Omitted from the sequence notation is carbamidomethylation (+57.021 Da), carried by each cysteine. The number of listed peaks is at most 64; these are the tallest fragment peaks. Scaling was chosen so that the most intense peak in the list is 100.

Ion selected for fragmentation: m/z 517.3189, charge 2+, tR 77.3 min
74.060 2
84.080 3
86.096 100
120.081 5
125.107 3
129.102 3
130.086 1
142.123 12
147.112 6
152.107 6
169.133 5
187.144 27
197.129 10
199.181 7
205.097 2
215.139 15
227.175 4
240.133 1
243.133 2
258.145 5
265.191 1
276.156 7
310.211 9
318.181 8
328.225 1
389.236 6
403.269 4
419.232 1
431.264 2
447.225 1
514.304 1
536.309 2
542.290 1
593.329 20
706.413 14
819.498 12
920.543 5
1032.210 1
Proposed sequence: LTLLGFLEK
Estimated probability: 0.60
Lower-ranked matches: ITLLGFLEK, 0.40
Leucine and isoleucine cannot be told apart here.
Precursor neutral mass: 1032.623 Da
Peaks accounted for, assuming the first:
74.060 2 imm. T
84.080 3 imm. K-NH3
86.096 100 imm. L/I
120.081 5 imm. F
125.107 3 unassigned
129.102 3 y1-H2O
130.086 1 y1-NH3
142.123 12 unassigned
147.112 6 y1
152.107 6 unassigned
169.133 5 unassigned
187.144 27 a2
197.129 10 b2-H2O
199.181 7 LL-CO internal
205.097 2 GF internal
215.139 15 b2
227.175 4 LL internal
240.133 1 unassigned
243.133 2 LE internal
258.145 5 y2-H2O
265.191 1 unassigned
276.156 7 y2
310.211 9 b3-H2O
318.181 8 LGF internal
328.225 1 b3
389.236 6 y3
403.269 4 unassigned
419.232 1 unassigned
431.264 2 LLGF internal
447.225 1 GFLE internal
514.304 1 unassigned
536.309 2 y4
542.290 1 unassigned
593.329 20 y5
706.413 14 y6
819.498 12 y7
920.543 5 y8
1032.210 1 unassigned

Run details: Sample details: organism: Helicobacter pylori. Enzyme: trypsin.